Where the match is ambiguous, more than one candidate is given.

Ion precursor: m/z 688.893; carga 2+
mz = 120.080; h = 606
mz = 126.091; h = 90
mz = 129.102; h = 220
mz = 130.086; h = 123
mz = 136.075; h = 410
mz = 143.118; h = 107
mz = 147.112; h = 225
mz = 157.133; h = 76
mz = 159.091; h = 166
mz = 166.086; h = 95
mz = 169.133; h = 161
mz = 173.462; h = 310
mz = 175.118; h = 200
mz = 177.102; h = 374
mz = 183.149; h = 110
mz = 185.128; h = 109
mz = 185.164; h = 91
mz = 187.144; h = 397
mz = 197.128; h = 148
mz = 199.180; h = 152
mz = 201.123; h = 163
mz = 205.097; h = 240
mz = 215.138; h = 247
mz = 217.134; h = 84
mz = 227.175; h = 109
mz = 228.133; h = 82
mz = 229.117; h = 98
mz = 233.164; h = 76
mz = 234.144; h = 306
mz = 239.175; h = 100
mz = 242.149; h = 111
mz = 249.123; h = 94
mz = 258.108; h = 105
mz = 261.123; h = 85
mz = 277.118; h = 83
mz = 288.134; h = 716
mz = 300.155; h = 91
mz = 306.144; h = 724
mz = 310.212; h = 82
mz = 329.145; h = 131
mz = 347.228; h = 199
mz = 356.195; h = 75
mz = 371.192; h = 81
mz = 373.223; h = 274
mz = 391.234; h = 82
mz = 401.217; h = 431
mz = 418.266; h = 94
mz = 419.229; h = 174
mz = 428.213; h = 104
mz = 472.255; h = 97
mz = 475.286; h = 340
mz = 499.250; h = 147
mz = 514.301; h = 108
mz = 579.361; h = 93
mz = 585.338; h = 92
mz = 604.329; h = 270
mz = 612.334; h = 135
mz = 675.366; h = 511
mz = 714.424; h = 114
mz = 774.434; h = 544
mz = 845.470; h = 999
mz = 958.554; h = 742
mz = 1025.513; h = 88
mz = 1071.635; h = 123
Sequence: GFTILAVAEGAISK
Est. probability: 0.99
Modified residues: none; Chemical formula: C63H105N15O19; Calculated mass: 1375.7711 Da; Share of listed intensity explained: 74%; Bonds covered: 12 of 13; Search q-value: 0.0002; Measured neutral mass: 1375.771 Da; Order not shown by the fragments: G1-F2
What each peak is:
- 845.470: y9+
- 958.554: y10+
- 306.144: b3+
- 288.134: b3-H2O+
- 120.080: F immonium
- 774.434: y8+
- 675.366: y7+
- 401.217: b4-H2O+
- 187.144: internal TI-CO
- 177.102: a2+
- 475.286: y5+
- 234.144: y2+
- 604.329: y6+
- 215.138: internal TI
- 205.097: b2+
- 147.112: y1+
- 129.102: y1-H2O+
- 347.228: y3+
- 419.229: b4+
- 201.123: internal IS
- 199.180: internal IL-CO
- 197.128: internal TI-H2O
- 329.145: internal AEGA
- 130.086: y1-NH3+
- 1071.635: y11+
- 242.149: internal AVA
- 185.128: internal LA
- 227.175: internal IL
- 514.301: b5-H2O+
- 258.108: internal AEG
- 249.123: internal FT
- 418.266: y4+
- 585.338: b6-H2O+
- 300.155: internal VAE
- 391.234: a4+
- 371.192: internal AVAE
- 157.133: internal LA-CO

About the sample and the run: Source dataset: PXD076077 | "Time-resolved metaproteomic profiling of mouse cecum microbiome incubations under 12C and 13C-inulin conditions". Peptides were generated by digestion with trypsin. The instrument in this experiment was Orbitrap Fusion; ions were fragmented by HCD.